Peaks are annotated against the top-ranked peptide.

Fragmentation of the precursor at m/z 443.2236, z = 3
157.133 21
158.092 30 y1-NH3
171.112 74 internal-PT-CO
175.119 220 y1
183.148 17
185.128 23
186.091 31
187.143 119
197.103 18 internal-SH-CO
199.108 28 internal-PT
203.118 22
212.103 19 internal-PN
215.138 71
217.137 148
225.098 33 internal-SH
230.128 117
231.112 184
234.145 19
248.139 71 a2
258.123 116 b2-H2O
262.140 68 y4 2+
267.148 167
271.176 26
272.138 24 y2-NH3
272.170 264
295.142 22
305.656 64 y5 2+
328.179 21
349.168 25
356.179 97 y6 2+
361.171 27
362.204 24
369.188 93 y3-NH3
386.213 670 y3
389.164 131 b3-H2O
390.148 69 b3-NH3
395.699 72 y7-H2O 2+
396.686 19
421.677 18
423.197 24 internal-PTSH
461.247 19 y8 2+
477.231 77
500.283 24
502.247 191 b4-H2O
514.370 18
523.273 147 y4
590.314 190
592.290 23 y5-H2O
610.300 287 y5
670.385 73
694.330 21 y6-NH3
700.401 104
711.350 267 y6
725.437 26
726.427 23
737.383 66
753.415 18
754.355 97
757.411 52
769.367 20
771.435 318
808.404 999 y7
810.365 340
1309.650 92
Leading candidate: QFMLPTSHPNR - 0.99
Molecular formula: C58H90N18O16S | Monoisotopic mass: 1326.6503 Da | Matched intensity: 57% | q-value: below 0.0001 | Source protein: Acetyl-CoA carboxylase 1 (ACACA, Q13085) | Protein positions: 1181-1191 | Taxon: Homo sapiens | Neutral mass: 1326.649 Da | Cleavage: one end was not made by the enzyme | Order not shown by the fragments: Q1-M3, P9-N10

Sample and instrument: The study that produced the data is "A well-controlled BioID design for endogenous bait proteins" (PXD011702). The sample was prepared from Homo sapiens. Conditions of this sample: strain: HCT116; material: cells; treatment: doxorubicin and biotin; dose: doxorubicin 1 µM; biotin 50 µM; time: 24 h; medium: McCoy's 5A with dialyzed FBS; extract: streptavidin enrichment of biotinylated proteins. The peptides come from proteins digested with trypsin. Instrument of acquisition: Q Exactive. Peaks come from MaxQuant's processed lists, in which most multiply charged fragments are given as 1+.